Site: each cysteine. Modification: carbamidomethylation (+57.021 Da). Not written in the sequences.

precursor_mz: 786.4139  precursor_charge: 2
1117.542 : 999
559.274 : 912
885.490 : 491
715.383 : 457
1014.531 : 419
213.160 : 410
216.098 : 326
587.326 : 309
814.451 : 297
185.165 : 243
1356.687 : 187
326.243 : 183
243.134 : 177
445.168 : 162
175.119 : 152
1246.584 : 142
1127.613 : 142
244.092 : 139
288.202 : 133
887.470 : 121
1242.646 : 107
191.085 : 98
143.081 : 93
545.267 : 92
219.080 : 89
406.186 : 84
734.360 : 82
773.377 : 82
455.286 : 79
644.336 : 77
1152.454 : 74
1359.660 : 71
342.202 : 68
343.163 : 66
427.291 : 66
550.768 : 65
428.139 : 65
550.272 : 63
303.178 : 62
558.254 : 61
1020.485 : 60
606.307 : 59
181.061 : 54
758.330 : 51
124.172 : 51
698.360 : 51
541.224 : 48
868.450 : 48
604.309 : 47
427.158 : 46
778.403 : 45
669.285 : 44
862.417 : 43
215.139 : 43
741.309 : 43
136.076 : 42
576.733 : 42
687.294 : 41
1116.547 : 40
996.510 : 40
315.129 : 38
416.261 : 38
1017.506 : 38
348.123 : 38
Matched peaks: 175.119 = y1 +R; 406.186 = y3 +AC; 606.307 = y5 +TV; 734.360 = y6 +Q; 862.417 = y7 +Q; 1020.485 = y9 +GT; 1117.542 = y10 +P; 559.274 = y10²⁺; 1246.584 = y11 +E; 1359.660 = y12 +L; 213.160 = b2 +LV; 326.243 = b3 +L; 455.286 = b4 +E; 550.272 = y10-H2O²⁺; 185.165 = a2; 427.291 = a4; 215.139 = int LE-CO; 243.134 = int LE; 342.202 = int VLE
Interpretation: LVLEPGTQQTVACR (almost certain)
Modified residues: only the fixed ones | Theoretical neutral mass: 1570.8137 Da | Backbone bonds with an ion: 9 of 13 | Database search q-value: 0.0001

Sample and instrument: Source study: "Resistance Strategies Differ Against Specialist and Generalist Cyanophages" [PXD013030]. Sample details: organism: Synechococcus; treatment: uninfected. Digested with trypsin. For these measurements the instrument was Q Exactive and fragmentation was done by HCD.